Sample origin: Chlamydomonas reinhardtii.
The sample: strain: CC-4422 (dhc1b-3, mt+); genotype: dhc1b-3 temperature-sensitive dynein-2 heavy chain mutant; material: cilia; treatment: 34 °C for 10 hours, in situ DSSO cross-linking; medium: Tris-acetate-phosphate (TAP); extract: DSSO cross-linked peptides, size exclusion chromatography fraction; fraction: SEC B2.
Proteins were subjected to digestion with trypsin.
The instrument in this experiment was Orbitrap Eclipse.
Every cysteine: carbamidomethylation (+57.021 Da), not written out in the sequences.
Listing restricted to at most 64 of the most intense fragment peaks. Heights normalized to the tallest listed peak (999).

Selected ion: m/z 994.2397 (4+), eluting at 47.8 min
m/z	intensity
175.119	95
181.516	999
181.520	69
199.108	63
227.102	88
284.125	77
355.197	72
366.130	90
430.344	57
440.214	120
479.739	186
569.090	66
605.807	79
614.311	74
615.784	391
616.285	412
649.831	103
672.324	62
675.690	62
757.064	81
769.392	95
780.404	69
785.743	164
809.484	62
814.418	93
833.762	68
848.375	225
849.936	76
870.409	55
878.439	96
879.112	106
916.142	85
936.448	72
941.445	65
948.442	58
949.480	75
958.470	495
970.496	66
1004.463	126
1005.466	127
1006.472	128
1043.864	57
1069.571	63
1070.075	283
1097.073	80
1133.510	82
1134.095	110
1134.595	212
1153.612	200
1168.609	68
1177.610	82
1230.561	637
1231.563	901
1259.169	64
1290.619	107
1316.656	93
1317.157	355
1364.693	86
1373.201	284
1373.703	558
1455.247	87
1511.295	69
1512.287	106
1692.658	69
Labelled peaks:
ion	m/z
y1	175.119
y11^2+	615.784
y11^2+ iso1	616.285
y12^2+	672.324
b18-NH3^2+	769.392
y7	848.375
b10	870.409
b11	941.445
y9	1004.463
y9 iso1	1005.466
y9 iso2	1006.472
y10	1133.510
y11	1230.561
y11 iso1	1231.563
Putative IDs:
1. GREEGAAGAAALTAAVSAAAAQKLESYDLPEGVSQEEAER | low, 60%
Observed mass: 3972.930 Da